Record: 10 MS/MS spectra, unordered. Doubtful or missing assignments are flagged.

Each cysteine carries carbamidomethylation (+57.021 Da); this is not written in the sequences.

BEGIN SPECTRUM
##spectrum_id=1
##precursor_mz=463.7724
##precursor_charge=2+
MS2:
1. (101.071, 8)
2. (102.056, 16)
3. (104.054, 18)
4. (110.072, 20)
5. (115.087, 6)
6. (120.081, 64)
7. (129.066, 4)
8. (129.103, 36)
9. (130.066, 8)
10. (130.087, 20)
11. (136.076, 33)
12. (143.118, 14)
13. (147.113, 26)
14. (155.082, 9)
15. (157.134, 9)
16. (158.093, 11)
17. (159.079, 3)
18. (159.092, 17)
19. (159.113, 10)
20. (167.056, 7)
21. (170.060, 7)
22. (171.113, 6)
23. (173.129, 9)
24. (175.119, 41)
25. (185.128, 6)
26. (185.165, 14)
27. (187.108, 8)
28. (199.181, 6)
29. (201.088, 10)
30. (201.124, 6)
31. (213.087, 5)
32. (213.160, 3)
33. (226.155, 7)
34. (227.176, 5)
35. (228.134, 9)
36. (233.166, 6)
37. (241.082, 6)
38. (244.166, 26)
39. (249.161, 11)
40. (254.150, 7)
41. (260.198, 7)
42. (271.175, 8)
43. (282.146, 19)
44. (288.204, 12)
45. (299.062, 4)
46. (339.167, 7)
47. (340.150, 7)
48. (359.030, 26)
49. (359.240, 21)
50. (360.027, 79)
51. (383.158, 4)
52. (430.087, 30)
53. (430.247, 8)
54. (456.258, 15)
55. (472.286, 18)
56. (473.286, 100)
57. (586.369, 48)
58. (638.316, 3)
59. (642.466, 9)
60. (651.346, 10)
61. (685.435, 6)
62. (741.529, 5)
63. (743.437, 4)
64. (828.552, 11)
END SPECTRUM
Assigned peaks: none
Peptide matches: unassigned

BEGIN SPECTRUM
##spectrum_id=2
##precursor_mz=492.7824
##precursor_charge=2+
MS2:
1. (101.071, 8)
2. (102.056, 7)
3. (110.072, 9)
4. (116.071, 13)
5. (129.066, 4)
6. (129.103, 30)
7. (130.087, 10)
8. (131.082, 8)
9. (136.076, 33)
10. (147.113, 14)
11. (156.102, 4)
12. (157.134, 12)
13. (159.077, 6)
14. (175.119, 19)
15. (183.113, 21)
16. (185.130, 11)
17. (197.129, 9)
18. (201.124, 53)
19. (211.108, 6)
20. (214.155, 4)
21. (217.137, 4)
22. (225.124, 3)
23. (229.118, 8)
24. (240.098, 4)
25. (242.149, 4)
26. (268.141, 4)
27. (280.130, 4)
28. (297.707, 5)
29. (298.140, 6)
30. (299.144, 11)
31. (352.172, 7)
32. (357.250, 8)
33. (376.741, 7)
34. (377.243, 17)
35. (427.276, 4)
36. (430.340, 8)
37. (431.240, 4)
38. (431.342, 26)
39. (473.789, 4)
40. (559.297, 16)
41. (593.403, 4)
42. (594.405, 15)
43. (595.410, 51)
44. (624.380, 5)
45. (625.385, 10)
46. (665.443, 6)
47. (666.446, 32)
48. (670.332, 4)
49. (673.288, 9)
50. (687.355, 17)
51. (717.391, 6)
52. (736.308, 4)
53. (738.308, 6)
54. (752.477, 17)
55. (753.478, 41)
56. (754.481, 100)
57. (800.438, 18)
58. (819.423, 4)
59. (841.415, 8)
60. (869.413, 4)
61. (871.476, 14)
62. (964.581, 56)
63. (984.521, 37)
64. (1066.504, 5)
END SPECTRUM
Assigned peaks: y1 +R at 175.119; y3 +QQ at 431.240; y4 +Q at 559.297; y5 +Q at 687.355; y6 +L at 800.438; y7 +A at 871.476; b2 +IA at 185.130; y5-NH3 at 670.332; a2 at 157.134; imm(Q) at 101.071
Peptide matches:
#1 IALQQQQR (good)
Calculated monoisotopic mass: 983.5512 Da | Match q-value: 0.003

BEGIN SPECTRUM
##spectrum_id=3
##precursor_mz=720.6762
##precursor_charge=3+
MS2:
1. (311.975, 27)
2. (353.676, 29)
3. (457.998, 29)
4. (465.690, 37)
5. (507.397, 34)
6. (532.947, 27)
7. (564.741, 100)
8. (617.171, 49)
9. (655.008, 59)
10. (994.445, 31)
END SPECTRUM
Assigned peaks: none
Peptide matches: unidentified

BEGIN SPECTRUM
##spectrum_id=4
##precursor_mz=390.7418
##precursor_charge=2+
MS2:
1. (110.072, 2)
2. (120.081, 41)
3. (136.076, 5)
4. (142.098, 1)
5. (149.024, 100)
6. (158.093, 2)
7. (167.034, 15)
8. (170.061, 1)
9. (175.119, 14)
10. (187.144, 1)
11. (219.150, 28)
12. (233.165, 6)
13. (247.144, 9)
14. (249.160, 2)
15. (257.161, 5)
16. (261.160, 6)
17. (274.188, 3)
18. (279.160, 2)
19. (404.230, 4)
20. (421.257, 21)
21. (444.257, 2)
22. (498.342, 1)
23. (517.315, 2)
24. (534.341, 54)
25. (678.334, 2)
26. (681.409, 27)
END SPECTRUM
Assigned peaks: y2 +NK at 261.160; y6 at 681.409; b4 at 421.257; imm(H) at 110.072
Peptide matches:
#1 VALHVNK (speculative)

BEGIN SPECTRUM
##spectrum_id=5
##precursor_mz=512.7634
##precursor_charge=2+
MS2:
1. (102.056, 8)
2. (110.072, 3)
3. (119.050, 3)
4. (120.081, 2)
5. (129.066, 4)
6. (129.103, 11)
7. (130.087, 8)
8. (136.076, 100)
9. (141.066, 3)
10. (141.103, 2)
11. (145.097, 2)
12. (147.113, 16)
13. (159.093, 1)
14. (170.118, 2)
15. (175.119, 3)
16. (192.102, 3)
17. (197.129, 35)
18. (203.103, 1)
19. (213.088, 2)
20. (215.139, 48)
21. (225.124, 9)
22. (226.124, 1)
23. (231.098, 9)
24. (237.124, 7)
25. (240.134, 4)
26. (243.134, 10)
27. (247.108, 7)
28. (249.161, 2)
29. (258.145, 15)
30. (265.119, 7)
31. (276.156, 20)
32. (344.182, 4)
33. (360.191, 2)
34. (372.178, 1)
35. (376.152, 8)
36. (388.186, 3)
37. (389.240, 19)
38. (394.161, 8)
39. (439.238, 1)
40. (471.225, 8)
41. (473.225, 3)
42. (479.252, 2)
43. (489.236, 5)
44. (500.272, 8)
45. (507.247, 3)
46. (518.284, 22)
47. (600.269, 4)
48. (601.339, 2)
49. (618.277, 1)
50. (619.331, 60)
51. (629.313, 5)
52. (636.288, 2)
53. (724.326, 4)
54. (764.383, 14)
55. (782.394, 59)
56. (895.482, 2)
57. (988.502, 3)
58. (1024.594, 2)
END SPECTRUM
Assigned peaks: y1 +K at 147.113; y2 +E at 276.156; y3 +I at 389.240; y4 +E at 518.284; y5 +T at 619.331; y6 +Y at 782.394; y7 +L at 895.482; b2 +EL at 243.134; b4 +YT at 507.247; b5 +E at 636.288; y1-H2O at 129.103; y1-NH3 at 130.087; y2-H2O at 258.145; y4-H2O at 500.272; y6-H2O at 764.383; y7-H2O 2+ at 439.238; b2-H2O at 225.124; b3-H2O at 388.186; b4-H2O at 489.236; b5-H2O at 618.277; a1 at 102.056; a2 at 215.139; a4 at 479.252; internal TE-CO at 203.103; internal TE-H2O at 213.088; internal TE at 231.098; internal YT-CO at 237.124; internal YT-H2O at 247.108; internal YT at 265.119; internal TEI at 344.182; internal EIE at 372.178; internal YTE-H2O at 376.152; internal YTE at 394.161; internal TEIE at 473.225; imm(Y) at 136.076
Peptide matches:
#1 ELYTEIEK (firm)
Calculated monoisotopic mass: 1023.5124 Da | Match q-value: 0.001

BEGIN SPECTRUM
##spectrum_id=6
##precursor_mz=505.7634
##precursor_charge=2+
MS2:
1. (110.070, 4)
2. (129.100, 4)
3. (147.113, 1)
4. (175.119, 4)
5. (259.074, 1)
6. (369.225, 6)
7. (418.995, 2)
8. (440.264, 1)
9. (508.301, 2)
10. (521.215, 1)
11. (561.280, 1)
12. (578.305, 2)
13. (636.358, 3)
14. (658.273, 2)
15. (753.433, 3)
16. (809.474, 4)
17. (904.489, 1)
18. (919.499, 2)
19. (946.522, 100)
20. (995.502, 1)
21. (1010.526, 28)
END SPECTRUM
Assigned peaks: y1 +R at 175.119; y3 +PP at 369.225; b2 +(-17.03)-QM(+15.99) at 259.074; y4-NH3 at 508.301; y5-NH3 at 636.358; b5-CH4SO at 578.305; precursor at 1010.526
Peptide matches:
#1 (-17.03)-QM(+15.99)VQRPPR (fair)

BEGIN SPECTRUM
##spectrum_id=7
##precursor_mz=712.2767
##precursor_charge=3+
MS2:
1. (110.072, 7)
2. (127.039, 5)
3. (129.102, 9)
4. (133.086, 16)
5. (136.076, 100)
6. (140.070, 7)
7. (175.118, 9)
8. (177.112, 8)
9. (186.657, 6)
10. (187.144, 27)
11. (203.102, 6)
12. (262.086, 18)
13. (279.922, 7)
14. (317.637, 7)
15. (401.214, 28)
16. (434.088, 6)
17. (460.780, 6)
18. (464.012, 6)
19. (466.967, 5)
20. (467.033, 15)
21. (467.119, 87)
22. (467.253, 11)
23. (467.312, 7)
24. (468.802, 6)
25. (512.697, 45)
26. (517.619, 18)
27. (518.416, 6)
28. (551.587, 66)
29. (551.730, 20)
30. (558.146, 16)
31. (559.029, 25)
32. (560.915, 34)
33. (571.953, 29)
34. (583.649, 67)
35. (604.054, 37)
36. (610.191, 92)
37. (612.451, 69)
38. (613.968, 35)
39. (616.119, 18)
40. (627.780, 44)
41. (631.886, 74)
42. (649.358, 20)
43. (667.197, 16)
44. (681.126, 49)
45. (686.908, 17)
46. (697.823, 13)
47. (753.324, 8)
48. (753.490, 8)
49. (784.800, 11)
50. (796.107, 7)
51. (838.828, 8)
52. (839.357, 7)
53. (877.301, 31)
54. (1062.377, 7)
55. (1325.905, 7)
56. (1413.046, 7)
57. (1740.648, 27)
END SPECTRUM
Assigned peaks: none
Peptide matches: unidentified

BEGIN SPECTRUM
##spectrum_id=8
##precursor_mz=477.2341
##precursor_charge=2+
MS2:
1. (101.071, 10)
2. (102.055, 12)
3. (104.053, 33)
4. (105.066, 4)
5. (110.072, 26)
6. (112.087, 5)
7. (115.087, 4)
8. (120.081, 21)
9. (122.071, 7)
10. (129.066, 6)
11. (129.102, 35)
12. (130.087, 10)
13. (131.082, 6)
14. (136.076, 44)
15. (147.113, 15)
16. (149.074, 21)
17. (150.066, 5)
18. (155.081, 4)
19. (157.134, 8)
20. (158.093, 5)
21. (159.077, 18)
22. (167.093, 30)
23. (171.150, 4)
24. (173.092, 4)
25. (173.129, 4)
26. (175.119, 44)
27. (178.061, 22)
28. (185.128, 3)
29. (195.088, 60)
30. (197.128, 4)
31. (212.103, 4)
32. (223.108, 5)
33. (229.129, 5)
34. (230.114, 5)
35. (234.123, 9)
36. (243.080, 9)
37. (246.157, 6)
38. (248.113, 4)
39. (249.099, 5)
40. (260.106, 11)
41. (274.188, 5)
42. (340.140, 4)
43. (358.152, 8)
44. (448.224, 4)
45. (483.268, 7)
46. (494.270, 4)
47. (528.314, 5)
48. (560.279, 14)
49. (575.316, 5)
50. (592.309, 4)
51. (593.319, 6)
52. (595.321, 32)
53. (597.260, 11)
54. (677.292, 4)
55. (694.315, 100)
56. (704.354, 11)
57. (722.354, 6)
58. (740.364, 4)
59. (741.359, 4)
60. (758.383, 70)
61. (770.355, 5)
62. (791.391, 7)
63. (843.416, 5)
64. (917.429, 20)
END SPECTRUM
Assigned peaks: none
Peptide matches: unknown

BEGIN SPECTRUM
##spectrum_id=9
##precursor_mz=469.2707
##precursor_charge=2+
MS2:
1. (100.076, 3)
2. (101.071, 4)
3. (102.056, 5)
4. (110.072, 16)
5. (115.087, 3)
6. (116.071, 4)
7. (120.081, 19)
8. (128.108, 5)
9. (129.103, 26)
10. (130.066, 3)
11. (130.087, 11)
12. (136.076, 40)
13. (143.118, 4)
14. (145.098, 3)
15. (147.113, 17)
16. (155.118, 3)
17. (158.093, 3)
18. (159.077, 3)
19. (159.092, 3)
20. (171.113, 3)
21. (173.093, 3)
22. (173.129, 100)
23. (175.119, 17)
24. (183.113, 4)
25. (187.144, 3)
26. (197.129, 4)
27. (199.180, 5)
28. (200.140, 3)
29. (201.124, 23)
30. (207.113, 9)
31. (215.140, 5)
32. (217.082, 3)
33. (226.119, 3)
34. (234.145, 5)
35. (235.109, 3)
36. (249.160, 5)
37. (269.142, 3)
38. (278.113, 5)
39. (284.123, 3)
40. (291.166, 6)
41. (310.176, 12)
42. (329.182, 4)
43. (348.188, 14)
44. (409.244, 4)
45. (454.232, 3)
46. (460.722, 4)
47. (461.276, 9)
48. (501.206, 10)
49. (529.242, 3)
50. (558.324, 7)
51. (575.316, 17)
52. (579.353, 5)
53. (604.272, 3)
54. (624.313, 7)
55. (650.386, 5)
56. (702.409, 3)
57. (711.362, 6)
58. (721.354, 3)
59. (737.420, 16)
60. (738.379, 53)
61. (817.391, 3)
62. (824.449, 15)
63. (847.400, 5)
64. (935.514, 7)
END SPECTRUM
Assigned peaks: y1 +K at 147.113; y2 +Y at 310.176; y3 +V at 409.244; y5 +GL at 579.353; y6 +A at 650.386; y7 +S at 737.420; y8 +S at 824.449; b2 +LS at 201.124; y1-H2O at 129.103; y1-NH3 at 130.087; b2-H2O at 183.113; a2 at 173.129; internal GL-CO at 143.118; internal SA at 159.077; internal GL at 171.113; internal SAGL at 329.182; imm(Y) at 136.076
Peptide matches:
#1 LSSAGLVYK (good)
Calculated monoisotopic mass: 936.5280 Da | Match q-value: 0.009

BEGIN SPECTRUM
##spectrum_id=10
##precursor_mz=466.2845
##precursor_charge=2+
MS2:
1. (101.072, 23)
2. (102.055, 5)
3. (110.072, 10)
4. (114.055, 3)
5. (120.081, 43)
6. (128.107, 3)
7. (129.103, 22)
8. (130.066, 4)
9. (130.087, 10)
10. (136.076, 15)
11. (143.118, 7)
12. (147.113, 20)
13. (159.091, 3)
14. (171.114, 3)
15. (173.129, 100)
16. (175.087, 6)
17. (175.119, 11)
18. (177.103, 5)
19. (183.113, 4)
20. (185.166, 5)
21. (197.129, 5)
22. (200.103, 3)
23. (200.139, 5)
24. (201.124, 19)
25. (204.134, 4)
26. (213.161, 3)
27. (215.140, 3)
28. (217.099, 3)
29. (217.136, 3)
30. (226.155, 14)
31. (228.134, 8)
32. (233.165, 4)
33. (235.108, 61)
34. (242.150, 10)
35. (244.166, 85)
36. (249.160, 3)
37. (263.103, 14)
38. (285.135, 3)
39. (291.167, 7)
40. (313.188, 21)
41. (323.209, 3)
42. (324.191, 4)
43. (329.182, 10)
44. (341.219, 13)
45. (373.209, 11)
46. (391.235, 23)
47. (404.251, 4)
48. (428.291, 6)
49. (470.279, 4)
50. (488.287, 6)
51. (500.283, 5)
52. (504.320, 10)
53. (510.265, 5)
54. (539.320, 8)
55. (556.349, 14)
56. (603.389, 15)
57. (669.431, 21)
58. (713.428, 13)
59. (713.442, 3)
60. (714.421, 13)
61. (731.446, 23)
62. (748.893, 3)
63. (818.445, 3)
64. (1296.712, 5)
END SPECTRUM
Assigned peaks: y1 +K at 147.113; y2 +P at 244.166; y3 +F at 391.235; y4 +L at 504.320; y5 +V at 603.389; y6 +Q at 731.446; b2 +SL at 201.124; b3 +Q at 329.182; y1-H2O at 129.103; y1-NH3 at 130.087; y2-H2O at 226.155; y6-NH3 at 714.421; b2-H2O at 183.113; a2 at 173.129; internal VL-CO at 185.166; internal QV-CO at 200.139; internal VL at 213.161; internal QV at 228.134; internal LQ at 242.150; internal LQV at 341.219; internal QVLF at 488.287; imm(Q) at 101.072; imm(F) at 120.081
Peptide matches:
#1 SLQVLFPK (firm)
Calculated monoisotopic mass: 930.5539 Da | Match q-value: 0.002

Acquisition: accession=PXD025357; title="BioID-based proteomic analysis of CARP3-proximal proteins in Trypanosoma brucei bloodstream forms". Species of origin: Trypanosoma brucei. Enzyme: trypsin. Note that the instrument was Q Exactive. These are deconvoluted peaks, so an ion of higher charge, the precursor included, can appear at its 1+ m/z.